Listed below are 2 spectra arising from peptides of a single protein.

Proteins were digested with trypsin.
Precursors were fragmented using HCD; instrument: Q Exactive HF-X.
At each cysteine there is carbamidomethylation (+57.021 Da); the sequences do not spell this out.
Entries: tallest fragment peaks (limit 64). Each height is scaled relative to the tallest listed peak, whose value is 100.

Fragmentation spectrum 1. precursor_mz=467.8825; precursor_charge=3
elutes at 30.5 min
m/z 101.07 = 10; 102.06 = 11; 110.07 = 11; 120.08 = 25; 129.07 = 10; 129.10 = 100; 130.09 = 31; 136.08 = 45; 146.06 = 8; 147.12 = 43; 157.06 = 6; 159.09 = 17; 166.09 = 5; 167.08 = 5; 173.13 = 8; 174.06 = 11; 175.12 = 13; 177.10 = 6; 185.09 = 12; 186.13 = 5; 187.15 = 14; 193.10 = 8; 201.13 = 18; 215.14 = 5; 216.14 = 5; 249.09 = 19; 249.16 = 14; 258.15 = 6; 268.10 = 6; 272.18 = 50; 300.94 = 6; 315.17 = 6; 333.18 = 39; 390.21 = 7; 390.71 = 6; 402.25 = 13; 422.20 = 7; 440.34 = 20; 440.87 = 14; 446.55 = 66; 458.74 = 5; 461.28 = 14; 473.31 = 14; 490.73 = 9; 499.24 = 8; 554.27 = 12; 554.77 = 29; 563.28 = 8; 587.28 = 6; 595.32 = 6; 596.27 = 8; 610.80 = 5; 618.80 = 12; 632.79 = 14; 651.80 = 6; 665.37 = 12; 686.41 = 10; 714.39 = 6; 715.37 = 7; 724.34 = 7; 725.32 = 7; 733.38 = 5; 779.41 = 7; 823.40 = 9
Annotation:
101.07 imm(Q)
102.06 imm(E)
120.08 imm(F)
129.10 y1-18
130.09 y1-17
147.12 y1
159.09 imm(W)
249.09 a2
258.15 y2-18
315.17 y3-18
333.18 y6^2
390.21 y7^2
446.55 precursor-64^3
461.28 y4
490.73 y8-17^2
499.24 y8^2
554.27 y9-18^2
554.77 y9-17^2
563.28 y9^2
618.80 y10-18^2
665.37 y6
779.41 y7
Match: M(+15.99)EQW(+31.99)NGFKGEK (90%)

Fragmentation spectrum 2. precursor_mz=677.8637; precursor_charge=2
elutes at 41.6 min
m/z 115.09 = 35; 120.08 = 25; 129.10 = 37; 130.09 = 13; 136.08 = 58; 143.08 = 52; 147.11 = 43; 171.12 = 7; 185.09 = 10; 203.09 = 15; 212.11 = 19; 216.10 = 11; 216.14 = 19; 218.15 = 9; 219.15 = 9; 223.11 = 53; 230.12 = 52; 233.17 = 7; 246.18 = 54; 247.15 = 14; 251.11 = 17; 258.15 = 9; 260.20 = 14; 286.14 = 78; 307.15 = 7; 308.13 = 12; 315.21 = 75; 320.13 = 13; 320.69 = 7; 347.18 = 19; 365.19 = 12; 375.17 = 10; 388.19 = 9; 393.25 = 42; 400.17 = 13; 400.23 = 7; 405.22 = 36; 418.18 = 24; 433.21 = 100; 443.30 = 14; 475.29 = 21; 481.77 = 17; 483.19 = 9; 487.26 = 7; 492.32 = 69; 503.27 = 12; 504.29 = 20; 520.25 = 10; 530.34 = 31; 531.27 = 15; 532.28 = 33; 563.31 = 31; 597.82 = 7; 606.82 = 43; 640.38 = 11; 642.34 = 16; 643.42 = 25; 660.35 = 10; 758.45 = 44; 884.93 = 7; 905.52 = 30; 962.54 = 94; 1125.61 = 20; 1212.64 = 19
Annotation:
115.09 a2
120.08 imm(F)
129.10 y1-18
130.09 y1-17
136.08 imm(Y)
143.08 b2
147.11 y1
212.11 b3-18
216.14 int SK
218.15 y2
223.11 int SY-28
230.12 b3
251.11 int SY
308.13 int SYG
315.21 y3
320.13 int GFD
375.17 b4-18
433.21 int GFDI
443.30 y4
481.77 y9^2
483.19 int YGFD
530.34 y5
563.31 y10^2
597.82 y11-18^2
606.82 y11^2
642.34 y12^2
643.42 y6
758.45 y7
905.52 y8
962.54 y9
1125.61 y10
1212.64 y11
Match: AASYGFDISKPAK (99%)

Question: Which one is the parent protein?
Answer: Formate acetyltransferase (pflB, A0AAW8RFT6, Carnobacterium divergens).

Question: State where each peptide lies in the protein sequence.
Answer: MEQWNGFKGEK (1-11), AASYGFDISKPAK (226-238).

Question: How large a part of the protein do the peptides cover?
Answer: 24 of the 748 residues, or 3%.